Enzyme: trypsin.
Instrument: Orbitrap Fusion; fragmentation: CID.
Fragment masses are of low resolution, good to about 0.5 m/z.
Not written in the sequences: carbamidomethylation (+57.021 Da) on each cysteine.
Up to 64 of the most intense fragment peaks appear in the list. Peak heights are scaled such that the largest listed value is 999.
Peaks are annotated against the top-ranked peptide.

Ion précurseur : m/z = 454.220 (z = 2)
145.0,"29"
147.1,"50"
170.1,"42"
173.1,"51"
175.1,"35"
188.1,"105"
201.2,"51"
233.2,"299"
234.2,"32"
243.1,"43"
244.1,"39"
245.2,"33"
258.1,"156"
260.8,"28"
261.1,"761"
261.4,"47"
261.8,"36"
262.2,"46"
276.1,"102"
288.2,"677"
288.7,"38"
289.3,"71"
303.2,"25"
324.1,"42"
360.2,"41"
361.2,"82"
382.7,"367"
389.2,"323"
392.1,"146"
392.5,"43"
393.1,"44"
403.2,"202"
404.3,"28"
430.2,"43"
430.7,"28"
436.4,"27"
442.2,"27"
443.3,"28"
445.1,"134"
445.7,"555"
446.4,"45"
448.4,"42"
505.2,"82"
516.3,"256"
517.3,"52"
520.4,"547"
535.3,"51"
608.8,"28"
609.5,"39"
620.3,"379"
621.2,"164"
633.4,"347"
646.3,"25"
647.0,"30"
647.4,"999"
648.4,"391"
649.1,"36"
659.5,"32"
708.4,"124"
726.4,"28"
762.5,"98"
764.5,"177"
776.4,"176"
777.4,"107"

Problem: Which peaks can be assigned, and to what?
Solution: y1 (175.1), a2 (233.2), b2-18 (243.1), b2 (261.1), y2 (288.2), y6^2+ (389.2), b3 (392.1), y3 (403.2), y3 isotope (404.3), precursor-18^2+ (445.1), b4 (505.2), y4 (516.3), y4 isotope (517.3), b5 (620.3), b5 isotope (621.2), y5 (647.4), y5 isotope (648.4), y6 (776.4), y6 isotope (777.4)

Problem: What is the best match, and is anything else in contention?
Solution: MEMLDLR
Est. probability: 0.99

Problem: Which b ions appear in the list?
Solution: b2, b3, b4 and b5.